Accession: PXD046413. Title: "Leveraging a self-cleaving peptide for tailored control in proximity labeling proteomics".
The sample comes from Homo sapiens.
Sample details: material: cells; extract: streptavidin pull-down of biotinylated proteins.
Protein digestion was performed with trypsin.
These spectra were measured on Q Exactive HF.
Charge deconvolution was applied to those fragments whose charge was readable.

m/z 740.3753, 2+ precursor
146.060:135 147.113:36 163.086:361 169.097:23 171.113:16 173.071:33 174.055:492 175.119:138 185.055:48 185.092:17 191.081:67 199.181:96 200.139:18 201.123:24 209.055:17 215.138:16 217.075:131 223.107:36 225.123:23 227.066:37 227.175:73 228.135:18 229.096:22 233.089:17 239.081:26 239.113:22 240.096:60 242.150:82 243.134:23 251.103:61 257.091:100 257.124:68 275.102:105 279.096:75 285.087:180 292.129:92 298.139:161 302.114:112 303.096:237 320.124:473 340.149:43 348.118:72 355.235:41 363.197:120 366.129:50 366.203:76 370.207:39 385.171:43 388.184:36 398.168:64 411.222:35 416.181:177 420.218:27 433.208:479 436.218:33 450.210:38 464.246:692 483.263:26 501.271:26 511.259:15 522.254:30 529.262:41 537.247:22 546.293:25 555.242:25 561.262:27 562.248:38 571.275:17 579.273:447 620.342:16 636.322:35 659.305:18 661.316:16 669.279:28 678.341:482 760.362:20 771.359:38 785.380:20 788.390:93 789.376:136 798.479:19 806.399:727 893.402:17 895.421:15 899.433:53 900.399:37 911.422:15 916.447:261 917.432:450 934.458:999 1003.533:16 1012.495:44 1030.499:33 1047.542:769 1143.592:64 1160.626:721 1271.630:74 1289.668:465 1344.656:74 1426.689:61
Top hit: W[+3.9949]ELLQQVDTSTR
Certainty: 0.90
Molecular formula: C63H102N18O23; Monoisotopic mass: 1478.7365 Da; Matched intensity: 70%; Bond coverage: 10 of 11; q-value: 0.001; From protein: Keratin, type II cytoskeletal 1 (KRT1, P04264); Position in protein: 212-223; Observed mass: 1478.736 Da; Stretches of unproven order: S10-T11
Interpreted peaks:
- a1+, 163.086
- y1+, 175.119
- int. LL-CO, 199.181
- int. QV-CO, 200.139
- int. EL-CO, 215.138
- int. EL-H2O, 225.123
- int. LL, 227.175
- int. QV, 228.135
- int. LQ, 242.150
- int. EL, 243.134
- int. QQ, 257.124
- a2+, 292.129
- b2-H2O+, 302.114
- b2+, 320.124
- int. LLQ, 355.235
- y3+, 363.197
- int. LQQ, 370.207
- b3+, 433.208
- y4+, 464.246
- b4+, 546.293
- y5-H2O+, 561.262
- y5-NH3+, 562.248
- y5+, 579.273
- y6-NH3+, 661.316
- y6+, 678.341
- b6-NH3+, 785.380
- y7-H2O+, 788.390
- y7-NH3+, 789.376
- y7+, 806.399
- y8-H2O+, 916.447
- y8-NH3+, 917.432
- y8+, 934.458
- y9+, 1047.542
- y10-NH3+, 1143.592
- y10+, 1160.626
- y11+, 1289.668